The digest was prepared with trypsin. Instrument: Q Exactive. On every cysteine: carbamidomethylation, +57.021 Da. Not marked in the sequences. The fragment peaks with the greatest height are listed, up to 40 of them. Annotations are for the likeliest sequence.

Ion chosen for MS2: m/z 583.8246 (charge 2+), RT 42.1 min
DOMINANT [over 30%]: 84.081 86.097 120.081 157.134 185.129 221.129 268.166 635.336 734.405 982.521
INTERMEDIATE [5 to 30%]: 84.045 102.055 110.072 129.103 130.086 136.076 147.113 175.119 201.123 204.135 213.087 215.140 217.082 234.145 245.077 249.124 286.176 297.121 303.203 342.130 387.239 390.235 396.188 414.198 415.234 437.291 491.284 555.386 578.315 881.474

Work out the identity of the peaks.
147.113 y1 | 204.135 y2 | 303.203 y3 | 390.235 y4 | 491.284 y5 | 578.315 y6 | 635.336 y7 | 734.405 y8 | 881.474 y9 | 982.521 y10 | 185.129 b2 | 286.176 b3 | 129.103 y1-H2O | 130.086 y1-NH3 | 268.166 b3-H2O | 415.234 b4-H2O | 157.134 a2 | 215.140 int(IT) | 221.129 int(TF-CO) | 249.124 int(TF) | 84.081 imm. K-NH3 | 86.097 imm. L/I | 120.081 imm. F

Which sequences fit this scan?
AITFVGSTSVGK
Estimated confidence: 99%
Other possibilities: none

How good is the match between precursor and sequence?
m/z (calc) = 583.8244; error = +0.3 ppm.

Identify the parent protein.
CoA-acylating methylmalonate-semialdehyde dehydrogenase (iolA, A0A0B7GY41, Treponema phagedenis), residues 224 to 235.

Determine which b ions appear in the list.
b2 and b3.